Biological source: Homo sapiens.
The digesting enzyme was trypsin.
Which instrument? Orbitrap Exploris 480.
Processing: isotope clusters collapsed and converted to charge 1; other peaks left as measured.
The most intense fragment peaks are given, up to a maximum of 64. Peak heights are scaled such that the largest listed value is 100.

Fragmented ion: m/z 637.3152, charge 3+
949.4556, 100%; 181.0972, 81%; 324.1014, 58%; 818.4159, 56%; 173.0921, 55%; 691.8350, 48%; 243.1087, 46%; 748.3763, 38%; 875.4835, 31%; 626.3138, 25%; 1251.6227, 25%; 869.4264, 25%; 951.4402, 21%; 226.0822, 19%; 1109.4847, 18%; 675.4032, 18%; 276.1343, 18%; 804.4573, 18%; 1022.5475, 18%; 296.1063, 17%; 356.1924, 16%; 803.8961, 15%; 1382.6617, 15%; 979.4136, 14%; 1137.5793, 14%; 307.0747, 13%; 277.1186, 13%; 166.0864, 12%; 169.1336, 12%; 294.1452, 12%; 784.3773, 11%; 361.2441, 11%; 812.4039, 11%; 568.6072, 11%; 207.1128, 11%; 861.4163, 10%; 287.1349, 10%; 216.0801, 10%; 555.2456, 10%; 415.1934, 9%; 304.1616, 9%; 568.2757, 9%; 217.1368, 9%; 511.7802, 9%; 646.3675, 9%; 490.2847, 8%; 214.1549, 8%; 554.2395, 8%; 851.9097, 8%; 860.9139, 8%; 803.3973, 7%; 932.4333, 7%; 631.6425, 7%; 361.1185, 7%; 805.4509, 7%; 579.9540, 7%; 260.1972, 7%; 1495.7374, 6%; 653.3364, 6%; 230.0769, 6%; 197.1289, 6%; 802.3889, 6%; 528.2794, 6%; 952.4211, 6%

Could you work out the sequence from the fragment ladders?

Charge 3+ and m/z 637.3152 put the neutral mass of the precursor at 1908.924 Da.

y series read C-terminus first; origin at water plus a proton (19.018):
y2 260.1972: +241.1794 = possibly K + L/I (order not shown)
y3 361.2441: +101.0469 = T
y4 490.2847: +129.0406 = E
y5 675.4032: +185.1185 = K(+57.02)
y7 875.4835: +200.0803 = possibly A + E (order not shown)
y8 1022.5475: +147.0640 = F
y9 1137.5793: +115.0318 = D
y10 1251.6227: +114.0434 = N
y11 1382.6617: +131.0390 = M
y12 1495.7374: +113.0757 = L/I
Remainder from the last y ion to MH+: 414.19 = residues left unassigned

b ladder from the N-terminus, baseline proton = 1.007:
b2 173.0921: +172.0848 = possibly A + T (order not shown)
b3 287.1349: +114.0428 = N
b4 415.1934: +128.0585 = Q
b5 528.2794: +113.0860 = L/I

Result: <gap 172.0848>NQLMNDF<gap 200.0803>K[Carbamidomethyl]ET<gap 241.1794>, incomplete where a mass is shown. L stands for leucine or isoleucine, which have the same mass.

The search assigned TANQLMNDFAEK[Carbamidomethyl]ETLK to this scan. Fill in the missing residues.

172.0848 Da is TA, whose residues add up to 172.085.
200.0803 Da is AE, whose residues add up to 200.080.
241.1794 Da is LK, whose residues add up to 241.179.
The whole peptide comes to 1908.925 Da, against 1908.924 measured.

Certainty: highly likely
Interpreted peaks:
b2	173.0921
y2	260.1972
b3	287.1349
NQL internal	356.1924
MND internal	361.1185
y3	361.2441
b4	415.1934
y4	490.2847
y8++	511.7802
b5	528.2794
y14+++	579.9540
y10++	626.3138
precursor-NH3+++	631.6425
y5	675.4032
y11++	691.8350
y12++	748.3763
y13-H2O++	803.3973
y13-NH3++	803.8961
y13++	812.4039
y14-NH3++	860.9139
y14-NH3++ isotope	861.4163
y14++	869.4264
y7	875.4835
y8	1022.5475
y9	1137.5793
y10	1251.6227
y11	1382.6617
y12	1495.7374